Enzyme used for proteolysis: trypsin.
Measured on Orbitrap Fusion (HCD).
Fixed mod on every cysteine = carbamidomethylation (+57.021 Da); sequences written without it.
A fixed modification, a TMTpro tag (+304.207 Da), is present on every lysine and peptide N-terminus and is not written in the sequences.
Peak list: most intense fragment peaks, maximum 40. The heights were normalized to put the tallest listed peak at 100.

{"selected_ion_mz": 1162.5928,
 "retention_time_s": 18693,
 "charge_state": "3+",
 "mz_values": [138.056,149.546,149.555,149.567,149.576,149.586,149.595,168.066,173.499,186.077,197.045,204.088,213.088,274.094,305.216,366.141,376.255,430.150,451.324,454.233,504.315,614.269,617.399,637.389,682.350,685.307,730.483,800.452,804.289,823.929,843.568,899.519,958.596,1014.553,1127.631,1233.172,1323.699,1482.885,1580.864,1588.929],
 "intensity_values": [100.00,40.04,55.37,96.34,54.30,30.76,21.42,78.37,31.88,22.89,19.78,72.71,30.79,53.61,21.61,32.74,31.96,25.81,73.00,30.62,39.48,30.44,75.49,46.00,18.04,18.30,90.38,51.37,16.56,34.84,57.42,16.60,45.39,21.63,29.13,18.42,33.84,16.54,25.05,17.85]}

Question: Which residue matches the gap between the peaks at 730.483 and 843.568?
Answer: Here the gap is 113.085, a match for leucine or isoleucine (L/I) with its residue mass of 113.084.

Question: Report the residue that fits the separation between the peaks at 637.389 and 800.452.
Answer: The gap is 163.063, which matches tyrosine (Y), residue mass 163.063.

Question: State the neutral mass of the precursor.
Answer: 3484.757 Da, the result of (m/z minus 1.00728) times 3.

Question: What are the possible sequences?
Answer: AQILLDCGEDNICVPDLQLDVYGEK
Confidence: firm, 99%

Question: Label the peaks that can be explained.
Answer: 730.483 (b(4)), 617.399 (b(3)), 451.324 (y(1)), 843.568 (b(5)), 800.452 (y(4)), 637.389 (y(3)), 958.596 (b(6)), 504.315 (b(2)), 376.255 (b(1)), 454.233 (int. PDLQ), 1127.631 (y(7)), 1580.864 (y(11)), 1014.553 (y(6)), 305.216 (tag ion), 682.350 (int. PDLQLD), 899.519 (y(5))